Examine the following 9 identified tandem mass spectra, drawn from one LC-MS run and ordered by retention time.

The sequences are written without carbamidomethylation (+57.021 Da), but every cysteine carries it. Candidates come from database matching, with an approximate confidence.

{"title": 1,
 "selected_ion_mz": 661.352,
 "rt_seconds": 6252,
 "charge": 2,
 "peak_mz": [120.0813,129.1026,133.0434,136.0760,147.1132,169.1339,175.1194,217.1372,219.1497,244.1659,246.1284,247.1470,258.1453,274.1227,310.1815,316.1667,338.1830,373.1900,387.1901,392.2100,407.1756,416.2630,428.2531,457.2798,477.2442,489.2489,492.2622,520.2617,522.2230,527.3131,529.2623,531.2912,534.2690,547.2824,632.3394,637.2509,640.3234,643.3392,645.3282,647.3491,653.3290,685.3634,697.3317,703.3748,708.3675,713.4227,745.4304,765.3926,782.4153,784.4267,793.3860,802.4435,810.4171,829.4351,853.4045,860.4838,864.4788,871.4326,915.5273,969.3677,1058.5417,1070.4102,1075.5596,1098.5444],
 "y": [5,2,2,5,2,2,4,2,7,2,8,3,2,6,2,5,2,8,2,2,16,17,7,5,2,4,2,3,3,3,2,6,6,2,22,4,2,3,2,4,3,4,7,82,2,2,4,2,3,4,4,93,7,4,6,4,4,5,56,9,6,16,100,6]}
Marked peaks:
  120.0813 immonium F
  133.0434 immonium C(cam)
  175.1194 y1
  219.1497 a2
  246.1284 internal-CL-28
  247.1470 b2
  274.1227 internal-CL
  373.1900 internal-VCL
  387.1901 internal-VATD
  407.1756 b3
  416.2630 y4
  492.2622 a4
  520.2617 b4
  531.2912 y5
  632.3394 y6
  685.3634 y7-18
  703.3748 y7
  784.4267 y8-18
  802.4435 y8
  915.5273 y9
  1058.5417 b10-18
  1075.5596 y10
Leading candidate: FVCLVATDVAAR
Confidence: 99%
Runners-up: none

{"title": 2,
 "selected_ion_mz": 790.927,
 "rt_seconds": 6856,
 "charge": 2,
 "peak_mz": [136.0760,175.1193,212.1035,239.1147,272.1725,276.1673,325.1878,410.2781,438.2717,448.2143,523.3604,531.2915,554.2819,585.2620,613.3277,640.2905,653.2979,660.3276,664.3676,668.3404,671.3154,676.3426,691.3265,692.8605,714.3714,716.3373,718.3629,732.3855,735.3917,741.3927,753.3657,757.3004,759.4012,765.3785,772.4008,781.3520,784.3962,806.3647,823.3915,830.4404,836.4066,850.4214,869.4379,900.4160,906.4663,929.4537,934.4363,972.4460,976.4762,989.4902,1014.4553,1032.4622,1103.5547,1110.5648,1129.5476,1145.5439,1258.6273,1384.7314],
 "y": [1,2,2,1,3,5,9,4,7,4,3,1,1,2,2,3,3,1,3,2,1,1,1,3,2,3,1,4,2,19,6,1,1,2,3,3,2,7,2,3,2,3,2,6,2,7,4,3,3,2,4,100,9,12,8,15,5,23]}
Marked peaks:
  276.1673 b3-18
  613.3277 y5
  692.8605 y12^2+
  714.3714 y6
  732.3855 y13-18^2+
  741.3927 y13^2+
  989.4902 y8
  1103.5547 y9
  1384.7314 y12
Leading candidate: VPPAINQFTHTLDK
Confidence: 90%
Runners-up: none
Another precursor seems to contribute: IPNLLPEGSVDGDTR [z=2] - y1 175.1193, b3 325.1878, b4 438.2717, y4 448.2143, y8 806.3647, y11 1145.5439, y12 1258.6273

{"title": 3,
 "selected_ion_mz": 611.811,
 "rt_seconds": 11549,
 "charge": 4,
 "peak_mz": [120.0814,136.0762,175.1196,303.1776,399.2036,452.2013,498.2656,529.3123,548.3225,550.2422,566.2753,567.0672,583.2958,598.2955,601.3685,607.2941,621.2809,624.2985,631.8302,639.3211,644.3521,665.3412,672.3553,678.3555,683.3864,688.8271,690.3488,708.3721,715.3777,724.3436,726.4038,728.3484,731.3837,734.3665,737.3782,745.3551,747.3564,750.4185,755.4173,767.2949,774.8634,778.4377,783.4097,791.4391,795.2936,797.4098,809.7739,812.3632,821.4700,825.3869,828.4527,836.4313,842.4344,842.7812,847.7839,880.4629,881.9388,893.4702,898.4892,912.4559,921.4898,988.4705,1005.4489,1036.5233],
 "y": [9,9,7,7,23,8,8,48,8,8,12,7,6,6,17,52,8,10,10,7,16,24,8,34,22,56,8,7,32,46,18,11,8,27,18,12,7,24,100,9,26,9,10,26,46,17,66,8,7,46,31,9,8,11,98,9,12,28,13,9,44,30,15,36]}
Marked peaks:
  120.0814 immonium F
  136.0762 immonium Y
  175.1196 y1
  399.2036 y6^2+
  452.2013 b4-18
  566.2753 b5-17
  583.2958 b5
  598.2955 y10-18^2+
  607.2941 y10^2+
  665.3412 b6-17
  688.8271 y11^2+
  724.3436 y12^2+
  774.8634 y13^2+
  778.4377 b7-17
  797.4098 y6
  825.3869 y14^2+
  881.9388 y15^2+
Leading candidate: QFGHLVLTTAYGIMDHEEARR
Confidence: 90%
Runners-up: none

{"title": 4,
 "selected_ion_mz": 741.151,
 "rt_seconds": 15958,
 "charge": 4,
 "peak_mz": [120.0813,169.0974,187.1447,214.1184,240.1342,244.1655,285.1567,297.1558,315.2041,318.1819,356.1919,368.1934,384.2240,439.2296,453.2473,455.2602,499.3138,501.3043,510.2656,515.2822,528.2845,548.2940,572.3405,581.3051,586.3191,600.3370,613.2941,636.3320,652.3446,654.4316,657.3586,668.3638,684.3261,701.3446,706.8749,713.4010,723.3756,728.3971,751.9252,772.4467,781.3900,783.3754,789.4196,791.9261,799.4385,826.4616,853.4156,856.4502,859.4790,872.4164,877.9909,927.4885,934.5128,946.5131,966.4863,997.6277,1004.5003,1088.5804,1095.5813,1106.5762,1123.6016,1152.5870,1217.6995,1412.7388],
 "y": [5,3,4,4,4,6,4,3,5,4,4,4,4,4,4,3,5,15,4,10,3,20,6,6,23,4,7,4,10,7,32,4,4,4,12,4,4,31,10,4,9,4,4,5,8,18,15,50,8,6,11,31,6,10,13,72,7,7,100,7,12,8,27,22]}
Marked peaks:
  120.0813 immonium F
  169.0974 internal-AP
  214.1184 internal-AAA
  240.1342 internal-AAP
  244.1655 y2
  285.1567 internal-AAAA
  297.1558 internal-PAAG
  315.2041 y3
  356.1919 y8-17^2+
  368.1934 internal-PAAGA
  439.2296 internal-PAAGAA
  515.2822 y5
  548.2940 y13^2+
  586.3191 y6
  657.3586 y7
  706.8749 b13^2+
  728.3971 y8
  791.9261 b15^2+
  799.4385 y9
  826.4616 b7
  856.4502 y10
  927.4885 y11
  946.5131 y23-18^2+
  1095.5813 y13
  1106.5762 b10-17
  1123.6016 b10
  1412.7388 b13
Leading candidate: IKDILENPEAFAAVAAAAAPAAGAAAAAEAPK
Confidence: 90%
Runners-up: none

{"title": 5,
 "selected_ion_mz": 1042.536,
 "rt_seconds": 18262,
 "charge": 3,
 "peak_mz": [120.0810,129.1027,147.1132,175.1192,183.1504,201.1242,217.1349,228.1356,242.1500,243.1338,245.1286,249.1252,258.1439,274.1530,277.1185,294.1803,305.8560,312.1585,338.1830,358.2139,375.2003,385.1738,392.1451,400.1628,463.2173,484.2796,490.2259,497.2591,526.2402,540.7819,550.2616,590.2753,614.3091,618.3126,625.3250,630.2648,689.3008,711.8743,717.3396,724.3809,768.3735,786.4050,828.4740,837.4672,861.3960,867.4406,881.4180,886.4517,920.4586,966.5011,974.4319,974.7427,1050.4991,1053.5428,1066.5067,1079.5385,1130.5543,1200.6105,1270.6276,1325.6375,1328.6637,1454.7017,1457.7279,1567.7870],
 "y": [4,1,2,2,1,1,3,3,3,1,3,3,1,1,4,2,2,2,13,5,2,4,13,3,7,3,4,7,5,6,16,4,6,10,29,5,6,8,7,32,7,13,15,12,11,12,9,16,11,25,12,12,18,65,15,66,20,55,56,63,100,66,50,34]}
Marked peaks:
  120.0810 immonium F
  175.1192 y1
  228.1356 internal-VGA
  294.1803 internal-VPP
  497.2591 y5
  625.3250 y7
  724.3809 y8
  837.4672 y9
  867.4406 y17-18^2+
  966.5011 y10
  1053.5428 y11
  1200.6105 y12
  1328.6637 y14
  1457.7279 y15
Leading candidate: VVPPPPPPPAVDGGPFFEGAFSELVGAHAGGR
Confidence: 90%
Runners-up: none

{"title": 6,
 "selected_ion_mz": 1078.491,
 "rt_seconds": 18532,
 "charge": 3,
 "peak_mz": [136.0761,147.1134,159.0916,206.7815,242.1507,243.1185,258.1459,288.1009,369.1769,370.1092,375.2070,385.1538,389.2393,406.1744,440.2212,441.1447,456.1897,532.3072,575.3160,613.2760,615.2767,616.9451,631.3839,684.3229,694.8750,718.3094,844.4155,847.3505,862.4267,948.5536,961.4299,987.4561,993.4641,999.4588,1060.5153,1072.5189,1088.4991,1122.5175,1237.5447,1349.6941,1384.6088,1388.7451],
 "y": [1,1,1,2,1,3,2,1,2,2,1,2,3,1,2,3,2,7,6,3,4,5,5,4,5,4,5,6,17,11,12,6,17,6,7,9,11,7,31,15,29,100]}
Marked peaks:
  136.0761 immonium Y
  147.1134 y1
  159.0916 immonium W
  258.1459 y2-18
  389.2393 y3
  406.1744 internal-YNQ
  575.3160 y4
  718.3094 b6
  844.4155 y7-18
  847.3505 b7
  862.4267 y7
  993.4641 y8
  1088.4991 b9
  1122.5175 y9
  1237.5447 y10
  1384.6088 y11
Leading candidate: TPM(+15.99)KEDEIQWGLYNQFDEMSAEWLEK
Confidence: 90%
Runners-up: none

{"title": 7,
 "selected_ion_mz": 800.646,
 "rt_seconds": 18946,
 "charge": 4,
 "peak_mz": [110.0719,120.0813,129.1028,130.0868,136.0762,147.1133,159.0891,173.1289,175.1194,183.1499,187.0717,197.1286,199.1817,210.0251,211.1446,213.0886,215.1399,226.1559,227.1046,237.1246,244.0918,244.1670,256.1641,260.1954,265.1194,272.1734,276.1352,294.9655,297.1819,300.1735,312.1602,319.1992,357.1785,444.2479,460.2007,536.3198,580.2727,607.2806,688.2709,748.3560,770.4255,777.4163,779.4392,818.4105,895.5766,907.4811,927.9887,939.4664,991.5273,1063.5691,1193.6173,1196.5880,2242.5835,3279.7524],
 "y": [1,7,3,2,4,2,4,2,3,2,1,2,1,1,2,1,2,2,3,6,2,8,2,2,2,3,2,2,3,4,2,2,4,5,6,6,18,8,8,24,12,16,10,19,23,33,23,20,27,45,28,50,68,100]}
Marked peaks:
  120.0813 immonium F
  129.1028 y1-18
  130.0868 y1-17
  136.0762 immonium Y
  147.1133 y1
  159.0891 immonium W
  260.1954 y2
  272.1734 a2
  300.1735 b2
  357.1785 internal-LNE
  460.2007 b3
  607.2806 b4
  779.4392 y6
  907.4811 y7
  1063.5691 y9
Leading candidate: IWCFGPETTGANMLIDTTQGVQYLNEIK
Confidence: 90%
Runners-up: none

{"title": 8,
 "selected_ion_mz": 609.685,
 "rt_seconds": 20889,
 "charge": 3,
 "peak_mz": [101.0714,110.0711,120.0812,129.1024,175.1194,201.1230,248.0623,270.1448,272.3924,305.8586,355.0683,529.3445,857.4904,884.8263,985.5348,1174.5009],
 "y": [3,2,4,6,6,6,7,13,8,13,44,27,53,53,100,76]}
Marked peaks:
  101.0714 immonium Q
  175.1194 y1
  201.1230 internal-SL
  270.1448 b3-18
  529.3445 y4
  857.4904 y7
  985.5348 y8
Leading candidate: SSLLSLLQQEAQLLQR
Confidence: 90%
Runners-up: none

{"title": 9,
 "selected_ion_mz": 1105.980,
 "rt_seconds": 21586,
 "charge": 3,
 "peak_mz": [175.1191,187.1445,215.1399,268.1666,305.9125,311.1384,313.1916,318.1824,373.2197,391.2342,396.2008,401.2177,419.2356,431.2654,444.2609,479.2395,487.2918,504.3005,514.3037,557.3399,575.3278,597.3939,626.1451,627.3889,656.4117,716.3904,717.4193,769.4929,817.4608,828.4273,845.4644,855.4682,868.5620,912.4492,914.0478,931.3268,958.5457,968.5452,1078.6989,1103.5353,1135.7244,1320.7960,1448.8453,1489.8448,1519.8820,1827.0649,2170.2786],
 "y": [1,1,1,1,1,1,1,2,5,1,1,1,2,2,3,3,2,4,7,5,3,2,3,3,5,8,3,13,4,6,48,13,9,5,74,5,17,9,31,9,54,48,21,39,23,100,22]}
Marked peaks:
  175.1191 y1
  187.1445 a2
  215.1399 b2
  268.1666 internal-LPG
  318.1824 internal-LGF
  373.2197 y3
  391.2342 a4
  401.2177 b4-18
  419.2356 b4
  431.2654 internal-LGFL
  444.2609 y4
  514.3037 b5-18
  557.3399 y5
  575.3278 internal-PGLVHA
  627.3889 b6-18
  656.4117 y6
  769.4929 y7
  868.5620 y8
  914.0478 y18^2+
  1078.6989 y10
  1135.7244 y11
  1320.7960 y13
  1448.8453 y14
  1489.8448 b15
  1519.8820 y15
  1827.0649 y18
Leading candidate: TLGFLLPGLVHAAAQPPLAQGQGPIVLVLAPTR
Confidence: 90%
Runners-up: none

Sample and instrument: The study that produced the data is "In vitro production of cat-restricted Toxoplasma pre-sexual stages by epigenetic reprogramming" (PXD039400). Species in the dataset: Homo sapiens and Toxoplasma gondii RH. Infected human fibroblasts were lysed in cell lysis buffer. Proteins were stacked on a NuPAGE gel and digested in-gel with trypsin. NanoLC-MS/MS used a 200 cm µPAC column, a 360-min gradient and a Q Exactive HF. Conditions of this sample: strain: RH AP2XII-1 mAID / AP2XI-2 mAID; material: infected human foreskin fibroblast cells; genotype: AP2XII-1 and AP2XI-2 conditional double knockdown (auxin-inducible degron); treatment: indole-3-acetic acid (AP2 depletion); time: 48 h; medium: DMEM with 10% fetal bovine serum. Digestion protease: trypsin. For these measurements the instrument was Q Exactive HF.